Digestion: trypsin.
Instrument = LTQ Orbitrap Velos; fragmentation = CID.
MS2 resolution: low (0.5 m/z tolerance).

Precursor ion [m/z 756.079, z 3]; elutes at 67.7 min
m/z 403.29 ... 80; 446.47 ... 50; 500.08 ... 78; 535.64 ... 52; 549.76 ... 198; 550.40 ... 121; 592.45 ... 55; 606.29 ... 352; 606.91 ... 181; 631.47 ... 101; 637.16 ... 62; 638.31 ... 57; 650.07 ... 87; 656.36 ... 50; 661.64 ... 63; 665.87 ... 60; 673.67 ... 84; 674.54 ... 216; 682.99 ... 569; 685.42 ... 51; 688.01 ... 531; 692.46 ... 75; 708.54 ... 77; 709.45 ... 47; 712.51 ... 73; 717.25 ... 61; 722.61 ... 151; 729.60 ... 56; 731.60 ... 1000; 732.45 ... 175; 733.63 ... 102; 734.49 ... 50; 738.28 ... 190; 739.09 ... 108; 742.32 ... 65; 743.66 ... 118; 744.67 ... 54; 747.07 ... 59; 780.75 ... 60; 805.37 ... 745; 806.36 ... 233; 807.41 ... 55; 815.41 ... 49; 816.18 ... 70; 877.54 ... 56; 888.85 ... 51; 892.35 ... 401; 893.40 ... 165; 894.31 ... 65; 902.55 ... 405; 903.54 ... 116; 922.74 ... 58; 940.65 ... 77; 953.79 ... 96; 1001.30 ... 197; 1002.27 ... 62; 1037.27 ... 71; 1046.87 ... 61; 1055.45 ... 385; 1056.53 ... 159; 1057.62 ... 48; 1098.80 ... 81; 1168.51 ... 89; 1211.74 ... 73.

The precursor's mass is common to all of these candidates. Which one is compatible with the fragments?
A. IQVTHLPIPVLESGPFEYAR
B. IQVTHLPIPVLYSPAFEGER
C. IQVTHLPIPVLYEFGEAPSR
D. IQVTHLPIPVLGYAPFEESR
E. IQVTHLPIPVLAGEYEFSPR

(B)

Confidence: firm
Assignments:
  731.60 b13(2+)
  805.37 y7
  682.99 y12(2+)
  688.01 b12(2+)
  902.55 b8
  892.35 y8
  1055.45 y9
  606.29 b11(2+)
  806.36 y7 isotope
  549.76 b10(2+)
  893.40 y8 isotope
  1056.53 y9 isotope
  722.61 b13-H2O(2+)
  903.54 b8 isotope
  953.79 b17(2+)
  1168.51 y10
  1098.80 b10
  403.29 y7(2+)
  692.46 b6
  1211.74 b11
  815.41 b15(2+)